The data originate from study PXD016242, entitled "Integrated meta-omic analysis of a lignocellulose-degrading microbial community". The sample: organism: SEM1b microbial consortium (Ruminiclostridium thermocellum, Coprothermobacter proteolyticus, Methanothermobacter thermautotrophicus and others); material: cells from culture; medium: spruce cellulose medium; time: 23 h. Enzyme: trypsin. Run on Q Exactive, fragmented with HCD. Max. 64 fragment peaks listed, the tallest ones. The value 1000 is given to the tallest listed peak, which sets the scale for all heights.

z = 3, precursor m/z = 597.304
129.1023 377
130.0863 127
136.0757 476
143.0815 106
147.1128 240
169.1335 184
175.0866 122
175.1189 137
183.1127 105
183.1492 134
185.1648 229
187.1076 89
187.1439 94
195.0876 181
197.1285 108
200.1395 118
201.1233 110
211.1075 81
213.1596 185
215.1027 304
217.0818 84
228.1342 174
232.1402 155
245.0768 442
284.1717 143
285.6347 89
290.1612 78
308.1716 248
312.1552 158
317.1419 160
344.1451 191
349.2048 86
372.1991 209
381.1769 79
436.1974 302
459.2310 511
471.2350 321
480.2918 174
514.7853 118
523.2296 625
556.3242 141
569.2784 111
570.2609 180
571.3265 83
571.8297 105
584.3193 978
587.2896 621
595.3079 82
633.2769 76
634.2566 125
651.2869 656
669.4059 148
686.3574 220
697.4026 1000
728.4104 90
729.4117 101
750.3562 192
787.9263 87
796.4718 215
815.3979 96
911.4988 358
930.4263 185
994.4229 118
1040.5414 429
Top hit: HGIYLIVDEVQSGM[Oxidation]GR
Reliability: 99%
Modified residues: oxidation on M14
Explained intensity: 76%
Bond coverage: 13 of 15
From protein: 4-aminobutyrate aminotransferase (COPRO5265_1072, B5Y9D6)
Protein's organism: Coprothermobacter proteolyticus
Peak labels:
* 697.40 = b6
* 584.32 = b5
* 651.29 = y6
* 523.23 = y5
* 587.29 = y6-CH4SO
* 459.23 = y5-CH4SO
* 136.08 = Y immonium
* 245.08 = int DE
* 1040.54 = b9
* 911.50 = b8
* 471.24 = b4
* 215.10 = int VD
* 436.20 = y4
* 308.17 = b3
* 185.16 = int IV-CO
* 686.36 = y7-CH4SO
* 796.47 = b7
* 372.20 = y4-CH4SO
* 750.36 = y7
* 344.15 = int VDE
* 213.16 = int IV
* 930.43 = y9-CH4SO
* 195.09 = b2
* 228.13 = int VQ
* 317.14 = y6-H2O 2+
* 232.14 = y2
* 669.41 = a6
* 556.32 = a5
* 175.12 = y1
* 634.26 = y6-NH3
* 994.42 = y9
* 200.14 = int VQ-CO
* 815.40 = y8-CH4SO
* 187.11 = int VD-CO
* 349.20 = b6 2+
* 217.08 = int DE-CO
* 290.16 = b3-H2O
* 633.28 = y6-H2O